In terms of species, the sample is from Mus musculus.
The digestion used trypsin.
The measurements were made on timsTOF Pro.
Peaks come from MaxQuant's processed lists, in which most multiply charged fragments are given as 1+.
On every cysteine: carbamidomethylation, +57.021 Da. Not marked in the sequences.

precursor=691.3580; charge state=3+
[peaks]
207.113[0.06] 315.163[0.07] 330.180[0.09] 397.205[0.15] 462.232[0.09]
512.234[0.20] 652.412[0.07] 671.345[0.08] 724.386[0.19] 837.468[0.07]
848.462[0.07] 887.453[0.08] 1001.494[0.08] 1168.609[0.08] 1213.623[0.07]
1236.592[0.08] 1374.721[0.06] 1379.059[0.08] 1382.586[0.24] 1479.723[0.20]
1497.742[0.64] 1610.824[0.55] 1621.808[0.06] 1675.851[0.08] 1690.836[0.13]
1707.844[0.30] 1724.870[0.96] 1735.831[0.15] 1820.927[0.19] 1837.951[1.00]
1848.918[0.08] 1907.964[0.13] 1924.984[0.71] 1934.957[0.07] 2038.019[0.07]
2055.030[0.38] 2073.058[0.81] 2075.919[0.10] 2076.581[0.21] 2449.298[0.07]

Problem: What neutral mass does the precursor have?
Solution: In daltons, 2071.052, from (m/z − 1.00728) × 3.

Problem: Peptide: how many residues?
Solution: Number of residues: 18.

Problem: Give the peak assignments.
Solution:
397.21	y3+ +YSK
512.23	y4+ +D
724.39	y6+ +LV
837.47	y7+ +I
1168.61	y10+ +HGH
1497.74	y13+ +NTN
1610.82	y14+ +L
1724.87	y15+ +N
1837.95	y16+ +L
1924.98	y17+ +S
462.23	b4+
1675.85	b15+
1479.72	y13-H2O+
1707.84	y15-NH3+
330.18	b3-H2O+
671.35	b6-H2O+
207.11	a2+
315.16	internal-SLN

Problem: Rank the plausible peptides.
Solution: FSLNLNTNHGHILVDYSK
Estimated confidence: almost certain, 99%

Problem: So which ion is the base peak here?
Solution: The ion at m/z 1837.951 is y16+, corresponding to the last 16 residues (LNLNTNHGHILVDYSK), charge 1+.

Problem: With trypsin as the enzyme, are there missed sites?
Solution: No site was missed.

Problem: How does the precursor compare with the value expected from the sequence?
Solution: Computed m/z 691.3568, giving +1.7 ppm error.

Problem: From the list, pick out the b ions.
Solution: b4 and b15.